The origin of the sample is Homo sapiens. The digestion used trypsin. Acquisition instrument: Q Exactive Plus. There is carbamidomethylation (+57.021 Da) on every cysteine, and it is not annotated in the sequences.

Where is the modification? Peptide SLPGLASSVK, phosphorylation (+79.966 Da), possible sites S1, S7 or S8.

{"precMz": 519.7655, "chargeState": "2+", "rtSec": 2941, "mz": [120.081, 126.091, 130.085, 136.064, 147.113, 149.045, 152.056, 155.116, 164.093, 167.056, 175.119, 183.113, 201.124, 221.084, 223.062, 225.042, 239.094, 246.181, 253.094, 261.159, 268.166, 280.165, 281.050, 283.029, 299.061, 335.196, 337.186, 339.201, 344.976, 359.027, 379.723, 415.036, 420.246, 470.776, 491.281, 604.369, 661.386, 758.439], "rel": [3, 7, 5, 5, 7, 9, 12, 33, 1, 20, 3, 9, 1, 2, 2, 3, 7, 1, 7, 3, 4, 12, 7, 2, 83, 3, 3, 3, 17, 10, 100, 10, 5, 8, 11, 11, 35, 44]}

Compatible with y8^2 at 379.723, y7 at 661.386 and y8 at 758.439: S1. Not compatible: S7. Checked against y8^2 at 379.723, y7 at 661.386 and y8 at 758.439: S1 fits, no fit for S8. It is on S1, making the peptide S[+79.9663]LPGLASSVK.

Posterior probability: 99%
What each peak is:
147.113,y1
246.181,y2
420.246,y4
491.281,y5
604.369,y6
661.386,y7
758.439,y8
379.723,y8^2
130.085,y1-17
183.113,b2-98
280.165,b3-98
337.186,b4-98
253.094,a2
470.776,precursor-98^2
268.166,LPG internal
339.201,PGLA internal